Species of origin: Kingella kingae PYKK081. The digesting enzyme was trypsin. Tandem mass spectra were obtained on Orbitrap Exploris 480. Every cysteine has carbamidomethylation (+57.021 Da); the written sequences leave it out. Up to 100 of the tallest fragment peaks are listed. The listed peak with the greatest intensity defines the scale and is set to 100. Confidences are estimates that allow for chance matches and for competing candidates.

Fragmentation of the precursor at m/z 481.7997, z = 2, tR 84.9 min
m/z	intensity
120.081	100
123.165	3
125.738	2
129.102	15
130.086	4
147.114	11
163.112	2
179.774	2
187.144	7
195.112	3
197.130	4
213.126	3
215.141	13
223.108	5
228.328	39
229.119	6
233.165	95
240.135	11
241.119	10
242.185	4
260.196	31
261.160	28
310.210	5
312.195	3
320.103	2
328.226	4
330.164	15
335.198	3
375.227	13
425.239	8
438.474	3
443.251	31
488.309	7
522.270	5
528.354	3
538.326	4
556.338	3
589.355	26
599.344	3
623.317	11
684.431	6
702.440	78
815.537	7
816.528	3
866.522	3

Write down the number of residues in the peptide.
It contains 8 residues.

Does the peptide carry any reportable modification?
No, there is none to report.

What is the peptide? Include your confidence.
FILTIDLK
Match confidence: high

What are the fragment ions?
{"F immonium": 120.081, "a2": 233.165, "y6": 702.440, "internal-LTID": 443.251, "y2": 260.196, "b2": 261.160, "y5": 589.355, "internal-TID": 330.164, "y1-H2O": 129.102, "y3": 375.227, "internal-LT": 215.141, "y1": 147.114, "y4": 488.309, "internal-LT-CO": 187.144, "y7": 815.537, "internal-ID": 229.119, "y6-H2O": 684.431, "internal-LT-H2O": 197.130, "y2-H2O": 242.185, "internal-ILT": 328.226, "y1-NH3": 130.086}